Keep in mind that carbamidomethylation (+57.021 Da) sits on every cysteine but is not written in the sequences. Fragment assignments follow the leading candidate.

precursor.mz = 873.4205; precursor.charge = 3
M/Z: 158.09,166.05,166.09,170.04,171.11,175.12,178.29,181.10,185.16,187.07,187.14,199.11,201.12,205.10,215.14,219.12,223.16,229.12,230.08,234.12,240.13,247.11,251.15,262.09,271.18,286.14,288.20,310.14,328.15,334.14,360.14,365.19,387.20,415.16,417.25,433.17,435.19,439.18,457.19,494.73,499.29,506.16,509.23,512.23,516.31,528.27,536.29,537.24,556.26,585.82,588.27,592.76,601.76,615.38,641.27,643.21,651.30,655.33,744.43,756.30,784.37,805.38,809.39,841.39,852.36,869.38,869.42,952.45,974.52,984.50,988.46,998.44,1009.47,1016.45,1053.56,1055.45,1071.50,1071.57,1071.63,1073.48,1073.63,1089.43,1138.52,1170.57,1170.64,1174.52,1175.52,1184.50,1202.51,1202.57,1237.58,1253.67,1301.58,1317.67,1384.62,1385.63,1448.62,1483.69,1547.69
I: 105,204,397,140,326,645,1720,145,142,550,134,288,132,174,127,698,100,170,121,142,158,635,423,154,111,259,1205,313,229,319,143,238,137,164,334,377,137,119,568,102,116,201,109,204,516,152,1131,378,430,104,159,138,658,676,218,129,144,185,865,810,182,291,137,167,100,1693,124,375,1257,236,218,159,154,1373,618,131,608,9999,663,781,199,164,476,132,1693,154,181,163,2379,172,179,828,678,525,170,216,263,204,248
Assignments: 1071.57 = y9; 1202.51 = b10; 869.38 = b7; 1170.64 = y10; 1016.45 = b8; 974.52 = y8; 288.20 = y2; 536.29 = y9^2; 744.43 = y6; 1253.67 = y11-CH4SO; 756.30 = b6; 1073.48 = b9; 219.12 = int(VM[+15.9949]-CO); 1301.58 = b11; 615.38 = y5; 601.76 = b10^2; 175.12 = y1; 247.11 = int(VM[+15.9949]); 1053.56 = y9-H2O; 457.19 = int(PTEE); 187.07 = int(GE); 1317.67 = y11; 516.31 = y4; 1138.52 = b10-CH4SO; 556.26 = int(PTEEV); 251.15 = b2; 537.24 = b9^2; 433.17 = int(GEVM[+15.9949]); 952.45 = b8-CH4SO; 417.25 = y3; 171.11 = int(PT-CO); 334.14 = int(FGE); 310.14 = int(PTE-H2O); 805.38 = b7-CH4SO; 199.11 = int(PT); 1448.62 = b12; 286.14 = int(GEV); 1547.69 = b13; 365.19 = b3; 328.15 = int(PTE); 641.27 = b5; 988.46 = a8; 1385.63 = b12-CH4SO iso1; 512.23 = b4; 1483.69 = b13-CH4SO; 506.16 = int(NM[+15.9949]ED); 655.33 = int(PTEEVV); 1175.52 = a10 iso1; 1237.58 = b11-CH4SO; 205.10 = int(FG); 1384.62 = b12-CH4SO; 229.12 = int(DL); 841.39 = a7; 1184.50 = b10-H2O; 998.44 = b8-H2O; 262.09 = int(NM[+15.9949]); 1009.47 = b9-CH4SO; 1174.52 = a10; 181.10 = int(PT-H2O); 651.30 = b11^2; 360.14 = int(TEE); 592.76 = b10-H2O^2; 435.19 = b7^2; 201.12 = int(DL-CO); 1055.45 = b9-H2O; 499.29 = y4-NH3; 271.18 = y2-NH3; 158.09 = y1-NH3; 585.82 = y10^2; 223.16 = a2; 852.36 = b7-NH3
Peptide: LHNM[+15.9949]EDLFGEVM[+15.9949]VPTEEVVEIR, almost certain
Chemical formula: C113H180N28O39S2 | Calculated monoisotopic mass: 2617.2404 Da | Error: -0.3 ppm | Explained intensity: 86% | Taxon: Escherichia coli | Order not fixed by the main ion series: L1-H2, T15-E16

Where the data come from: The sample is from Escherichia coli. The study develops and validates false-discovery-rate estimation for protein-protein interactions identified by crosslinking mass spectrometry in E. coli. In this dataset, complexes affinity-purified from E. coli K12 strains with endogenously SPA-tagged RpoB, NusG or YacL were crosslinked with the photoactivatable crosslinker sulfo-SDA. Crosslinked peptides were separated by size exclusion and acquired per fraction in duplicate injections to map the binding site of YacL on RNA polymerase. The sample: run type: fraction series; strain: K12; material: affinity pull-down eluate from cell lysate; genotype: SPA-tagged yacL; treatment: anti-FLAG pull-down, bait YacL; extract: sulfo-SDA crosslinked tryptic peptides, peptide size exclusion fraction; fraction: SEC fraction 06. Digestion: trypsin. The spectra were recorded on Orbitrap Fusion Lumos.